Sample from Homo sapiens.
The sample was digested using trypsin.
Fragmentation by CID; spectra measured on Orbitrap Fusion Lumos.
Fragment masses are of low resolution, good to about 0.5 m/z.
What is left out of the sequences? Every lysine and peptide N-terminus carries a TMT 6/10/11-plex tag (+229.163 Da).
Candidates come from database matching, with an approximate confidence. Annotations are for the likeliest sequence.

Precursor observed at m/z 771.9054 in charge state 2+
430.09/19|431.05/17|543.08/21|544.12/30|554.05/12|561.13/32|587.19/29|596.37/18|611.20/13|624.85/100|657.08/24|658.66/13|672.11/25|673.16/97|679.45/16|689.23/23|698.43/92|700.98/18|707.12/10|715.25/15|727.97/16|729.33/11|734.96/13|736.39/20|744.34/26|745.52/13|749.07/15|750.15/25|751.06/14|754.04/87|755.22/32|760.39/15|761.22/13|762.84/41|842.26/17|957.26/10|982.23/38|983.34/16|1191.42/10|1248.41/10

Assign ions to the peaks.
700.98 = y6 | 982.23 = y9 +PAI | 561.13 = b3 +AFI | 729.33 = b5 +PA | 842.26 = b6 +I | 957.26 = b7 +D | 1191.42 = b9 +SF | 1248.41 = b10 +G | 430.09 = b2-18 | 543.08 = b3-18 | 762.84 = parent-18^2 | 983.34 = y9 isotope

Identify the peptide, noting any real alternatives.
AFIPAIDSFGFE
Probability correct: 0.99

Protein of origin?
116 kDa U5 small nuclear ribonucleoprotein component (EFTUD2, Q15029), residues 873 to 884.

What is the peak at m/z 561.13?
Identity of m/z 561.13: b3 - the first 3 residues (AFI), charge 1+.

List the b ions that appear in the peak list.
b3, b5, b6, b7, b9 and b10.